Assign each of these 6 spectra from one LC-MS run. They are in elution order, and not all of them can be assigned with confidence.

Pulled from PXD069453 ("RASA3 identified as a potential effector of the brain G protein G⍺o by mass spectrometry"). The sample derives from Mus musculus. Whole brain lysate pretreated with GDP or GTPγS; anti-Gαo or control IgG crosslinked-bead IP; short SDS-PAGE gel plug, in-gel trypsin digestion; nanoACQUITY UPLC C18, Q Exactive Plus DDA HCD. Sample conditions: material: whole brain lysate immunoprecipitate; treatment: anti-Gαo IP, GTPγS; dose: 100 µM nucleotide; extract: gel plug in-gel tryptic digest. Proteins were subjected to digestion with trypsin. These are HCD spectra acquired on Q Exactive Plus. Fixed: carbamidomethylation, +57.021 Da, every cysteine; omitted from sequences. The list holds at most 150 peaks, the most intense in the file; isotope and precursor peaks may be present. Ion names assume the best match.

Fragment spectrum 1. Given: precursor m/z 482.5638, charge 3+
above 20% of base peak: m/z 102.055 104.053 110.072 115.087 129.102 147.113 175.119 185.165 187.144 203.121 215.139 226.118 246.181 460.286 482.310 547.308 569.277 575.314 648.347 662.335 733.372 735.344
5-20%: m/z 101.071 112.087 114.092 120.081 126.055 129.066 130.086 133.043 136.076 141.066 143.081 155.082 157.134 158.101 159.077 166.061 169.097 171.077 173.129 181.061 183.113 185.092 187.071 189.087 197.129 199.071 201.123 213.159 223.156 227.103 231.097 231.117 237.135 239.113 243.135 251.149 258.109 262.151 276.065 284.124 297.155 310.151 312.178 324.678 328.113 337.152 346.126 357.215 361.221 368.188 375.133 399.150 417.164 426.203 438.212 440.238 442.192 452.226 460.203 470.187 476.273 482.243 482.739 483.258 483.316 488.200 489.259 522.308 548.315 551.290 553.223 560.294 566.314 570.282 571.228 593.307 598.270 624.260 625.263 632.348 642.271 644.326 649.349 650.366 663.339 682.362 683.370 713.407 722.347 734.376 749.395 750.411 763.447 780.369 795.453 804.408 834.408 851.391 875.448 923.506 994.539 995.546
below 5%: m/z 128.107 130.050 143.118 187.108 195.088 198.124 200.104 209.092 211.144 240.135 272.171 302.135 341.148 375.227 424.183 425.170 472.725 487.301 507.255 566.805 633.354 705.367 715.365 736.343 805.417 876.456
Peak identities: 147.113 y1 | 246.181 y2 | 375.227 y3 | 476.273 y4 | 547.308 y5 | 662.335 y6 | 733.372 y7 | 804.408 y8 | 875.448 y9 | 346.126 b3 | 642.271 b6 | 129.102 y1-H2O | 130.086 y1-NH3 | 357.215 y3-H2O | 644.326 y6-H2O | 715.365 y7-H2O | 199.071 b2-H2O | 328.113 b3-H2O | 425.170 b4-H2O | 553.223 b5-H2O | 624.260 b6-H2O | 102.055 a1 | 189.087 a2 | 258.109 internal AAD | 284.124 internal ATE-H2O | 297.155 internal PQA | 302.135 internal ATE | 417.164 internal DATE | 442.192 internal SEPQ | 101.071 immonium Q | 548.315 y5 13C | 625.263 b6-H2O 13C | 663.339 y6 13C | 734.376 y7 13C | 805.417 y8 13C | 876.456 y9 13C
Putative peptide: ESEPQAAADATEVK
Chance of being right: 99%
Competing matches: none
Bonds covered: 10 of 13 | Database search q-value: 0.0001 | Source protein: Brain acid soluble protein 1 (Basp1, Q91XV3) | Organism: Mus musculus
Apparently also in the isolation window: MVCDVVSR, 2+, precursor 483.23. Ions: 175.119 y1 | 231.117 b2 | 262.151 y2 | 361.221 y3 | 460.286 y4 | 575.314 y5 | 735.344 y6 | 834.408 y7

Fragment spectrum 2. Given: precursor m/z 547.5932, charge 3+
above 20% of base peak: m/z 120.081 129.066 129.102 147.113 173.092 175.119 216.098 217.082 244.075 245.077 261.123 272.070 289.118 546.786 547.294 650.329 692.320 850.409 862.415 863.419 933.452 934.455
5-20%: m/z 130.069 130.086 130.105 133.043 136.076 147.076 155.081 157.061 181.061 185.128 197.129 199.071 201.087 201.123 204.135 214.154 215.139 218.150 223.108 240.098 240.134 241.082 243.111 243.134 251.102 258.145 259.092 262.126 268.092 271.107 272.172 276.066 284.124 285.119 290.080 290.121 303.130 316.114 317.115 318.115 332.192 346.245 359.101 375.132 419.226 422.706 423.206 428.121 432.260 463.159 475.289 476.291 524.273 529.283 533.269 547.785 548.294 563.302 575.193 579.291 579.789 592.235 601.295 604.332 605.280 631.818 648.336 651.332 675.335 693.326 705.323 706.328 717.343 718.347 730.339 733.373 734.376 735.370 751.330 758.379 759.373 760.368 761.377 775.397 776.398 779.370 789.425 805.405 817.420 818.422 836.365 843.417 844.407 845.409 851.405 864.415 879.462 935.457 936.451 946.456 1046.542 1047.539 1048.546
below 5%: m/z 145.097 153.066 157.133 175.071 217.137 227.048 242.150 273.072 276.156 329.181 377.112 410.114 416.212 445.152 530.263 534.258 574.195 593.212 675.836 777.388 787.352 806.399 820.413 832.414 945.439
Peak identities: 147.113 y1 | 204.135 y2 | 332.192 y4 | 419.226 y5 | 605.280 y7 | 692.320 y8 | 805.405 y9 | 592.235 b5 | 705.323 b6 | 836.365 b7 | 129.102 y1-H2O | 130.086 y1-NH3 | 258.145 y3-NH3 | 530.263 y6-H2O | 133.043 immonium C(cam) | 130.105 y1-H2O 13C | 693.326 y8 13C | 706.328 b6 13C
Putative peptide: SKDTCIMISGESGAGK
Chance of being right: 90%
Competing matches: none
Bonds covered: 9 of 15 | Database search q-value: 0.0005 | Source protein: Unconventional myosin-Id (Myo1d, Q5SYD0) | Organism: Mus musculus

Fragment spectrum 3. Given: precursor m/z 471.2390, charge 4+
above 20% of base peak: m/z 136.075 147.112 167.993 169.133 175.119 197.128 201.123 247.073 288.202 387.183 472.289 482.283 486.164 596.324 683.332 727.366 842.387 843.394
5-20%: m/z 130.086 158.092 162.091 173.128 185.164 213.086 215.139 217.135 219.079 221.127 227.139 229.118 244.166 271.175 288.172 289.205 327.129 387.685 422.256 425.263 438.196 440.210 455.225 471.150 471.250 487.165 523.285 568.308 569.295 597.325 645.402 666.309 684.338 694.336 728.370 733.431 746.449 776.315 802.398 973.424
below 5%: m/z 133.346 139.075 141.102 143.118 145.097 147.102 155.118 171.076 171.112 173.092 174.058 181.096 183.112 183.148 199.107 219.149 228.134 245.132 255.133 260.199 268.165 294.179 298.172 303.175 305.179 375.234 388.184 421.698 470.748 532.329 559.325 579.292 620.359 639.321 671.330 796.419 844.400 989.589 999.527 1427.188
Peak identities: 175.119 y1 | 288.202 y2 | 425.263 y3 | 482.283 y4 | 596.324 y5 | 727.366 y6 | 842.387 y7 | 421.698 y7++ | 973.424 y8 | 229.118 b2 | 569.295 b5 | 683.332 b6 | 796.419 b7 | 158.092 y1-NH3 | 271.175 y2-NH3 | 579.292 y5-NH3 | 666.309 b6-NH3 | 201.123 a2 | 213.086 internal PD | 217.135 internal LM-CO | 219.079 internal MD-CO | 228.134 internal NI | 245.132 internal LM | 247.073 internal MD | 327.129 internal PDN | 440.210 internal PDNI | 455.225 internal KPDN | 684.338 internal PDNILM | 289.205 y2 13C | 597.325 y5 13C | 728.370 y6 13C | 843.394 y7 13C | 844.400 y7 13C2
Putative peptide: DIKPDNILMDMNGHIR
Chance of being right: 99%
Competing matches: none
Bonds covered: 12 of 15 | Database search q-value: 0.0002 | Source protein: Serine/threonine-protein kinase MRCK alpha (Cdc42bpa, Q3UU96) | Organism: Mus musculus

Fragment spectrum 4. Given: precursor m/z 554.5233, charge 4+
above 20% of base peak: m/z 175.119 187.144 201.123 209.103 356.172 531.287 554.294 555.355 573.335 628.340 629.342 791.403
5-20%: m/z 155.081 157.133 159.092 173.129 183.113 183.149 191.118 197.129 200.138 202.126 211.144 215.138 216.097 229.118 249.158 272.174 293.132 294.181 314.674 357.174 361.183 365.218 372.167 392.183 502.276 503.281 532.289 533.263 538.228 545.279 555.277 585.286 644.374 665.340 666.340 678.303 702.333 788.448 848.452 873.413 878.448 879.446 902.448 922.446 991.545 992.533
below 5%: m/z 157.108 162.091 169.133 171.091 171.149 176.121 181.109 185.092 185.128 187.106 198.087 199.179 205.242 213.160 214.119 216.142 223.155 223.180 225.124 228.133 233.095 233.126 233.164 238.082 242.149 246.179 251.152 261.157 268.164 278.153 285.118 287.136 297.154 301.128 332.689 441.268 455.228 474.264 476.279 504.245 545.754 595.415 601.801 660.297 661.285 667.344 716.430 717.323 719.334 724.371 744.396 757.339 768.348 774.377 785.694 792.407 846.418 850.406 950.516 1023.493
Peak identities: 175.119 y1 | 361.183 y3 | 474.264 y4 | 531.287 y5 | 628.340 y6 | 314.674 y6++ | 791.403 y7 | 922.446 y8 | 1023.493 y9 | 229.118 b2 | 392.183 b3 | 678.303 b6 | 157.108 y1-H2O | 774.377 y7-NH3 | 660.297 b6-H2O | 661.285 b6-NH3 | 201.123 a2 | 198.087 internal GGT-H2O | 216.097 internal GGT | 242.149 internal GIA | 268.164 internal PGI | 287.136 internal ANT | 357.174 internal GIAD | 176.121 y1 13C | 202.126 a2 13C | 532.289 y5 13C | 629.342 y6 13C | 792.407 y7 13C
Putative peptide: DLYANTVLSGGTTMYPGIADR
Chance of being right: 50%
Competing matches: DLYANTVLSGGTTMYPGLADR, probability 50%

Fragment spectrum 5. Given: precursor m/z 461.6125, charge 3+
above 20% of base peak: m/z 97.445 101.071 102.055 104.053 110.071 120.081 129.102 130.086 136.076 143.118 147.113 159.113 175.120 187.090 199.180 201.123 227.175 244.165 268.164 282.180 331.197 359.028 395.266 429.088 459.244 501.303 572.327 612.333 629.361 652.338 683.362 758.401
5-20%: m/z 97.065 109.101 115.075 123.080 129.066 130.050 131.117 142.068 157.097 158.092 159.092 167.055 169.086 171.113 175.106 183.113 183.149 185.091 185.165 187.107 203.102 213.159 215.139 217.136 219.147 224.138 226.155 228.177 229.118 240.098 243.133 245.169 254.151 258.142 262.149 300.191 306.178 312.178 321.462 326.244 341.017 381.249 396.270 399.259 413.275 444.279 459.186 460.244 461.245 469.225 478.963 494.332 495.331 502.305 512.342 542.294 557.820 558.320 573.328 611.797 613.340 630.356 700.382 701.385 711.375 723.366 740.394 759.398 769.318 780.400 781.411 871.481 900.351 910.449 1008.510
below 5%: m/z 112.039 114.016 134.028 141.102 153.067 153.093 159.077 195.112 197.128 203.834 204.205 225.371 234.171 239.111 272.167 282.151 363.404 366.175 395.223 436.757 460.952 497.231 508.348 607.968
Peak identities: 147.113 y1 | 244.165 y2 | 331.197 y3 | 444.279 y4 | 501.303 y5 | 629.361 y6 | 758.401 y7 | 871.481 y8 | 227.175 b2 | 326.244 b3 | 413.275 b4 | 512.342 b5 | 129.102 y1-H2O | 130.086 y1-NH3 | 226.155 y2-H2O | 157.097 y3-H2O++ | 612.333 y6-NH3 | 306.178 y6-H2O++ | 740.394 y7-H2O | 395.266 b4-H2O | 494.332 b5-H2O | 199.180 a2 | 282.180 internal LVS-H2O | 300.191 internal LVS | 399.259 internal LVSV | 101.071 immonium Q | 102.055 immonium E | 228.177 b2 13C | 245.169 y2 13C | 396.270 b4-H2O 13C | 495.331 b5-H2O 13C | 502.305 y5 13C | 613.340 y6-NH3 13C | 759.398 y7 13C
Putative peptide: LLVSVLEQGLSPK
Chance of being right: 99%
Competing matches: none
Bonds covered: 11 of 12 | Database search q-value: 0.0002 | Source protein: Chaperone Ric-8A (Ric8a, Q3TIR3) | Organism: Mus musculus

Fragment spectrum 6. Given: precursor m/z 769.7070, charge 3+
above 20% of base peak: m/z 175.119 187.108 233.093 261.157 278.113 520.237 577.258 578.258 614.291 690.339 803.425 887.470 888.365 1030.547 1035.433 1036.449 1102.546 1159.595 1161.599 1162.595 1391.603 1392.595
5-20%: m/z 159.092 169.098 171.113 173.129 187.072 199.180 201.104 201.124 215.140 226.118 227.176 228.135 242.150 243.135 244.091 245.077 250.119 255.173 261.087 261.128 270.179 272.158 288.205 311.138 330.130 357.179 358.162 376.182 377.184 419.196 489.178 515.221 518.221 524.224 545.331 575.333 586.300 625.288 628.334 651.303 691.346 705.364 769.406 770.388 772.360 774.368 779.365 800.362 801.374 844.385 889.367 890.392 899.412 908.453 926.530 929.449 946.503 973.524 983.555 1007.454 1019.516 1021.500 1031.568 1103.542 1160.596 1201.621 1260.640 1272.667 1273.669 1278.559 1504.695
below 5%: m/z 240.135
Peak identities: 261.157 y2 | 376.182 y3 | 520.237 y5 | 577.258 y6 | 690.339 y7 | 803.425 y8 | 973.524 y10 | 1030.547 y11 | 1159.595 y12 | 1272.667 y13 | 515.221 b4 | 614.291 b5 | 888.365 b7 | 1035.433 b8 | 518.221 b8++ | 1391.603 b12 | 1504.695 b13 | 628.334 y13-NH3++ | 171.113 internal GL | 187.072 internal EG | 199.180 internal LL-CO | 215.140 internal LE-CO | 227.176 internal LL | 228.135 internal GGL | 243.135 internal LE | 244.091 internal EN | 245.077 internal DE | 357.179 internal LEGG | 578.258 y6 13C | 691.346 y7 13C | 889.367 b7 13C | 1160.596 y12 13C | 1273.669 y13 13C | 1392.595 b12 13C
Putative peptide: RDENVCNFLEGGLLIGGSDNK
Chance of being right: 99%
Competing matches: none
Bonds covered: 14 of 20 | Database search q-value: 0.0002 | Source protein: AP-3 complex subunit sigma-1 (Ap3s1, Q9DCR2) | Organism: Mus musculus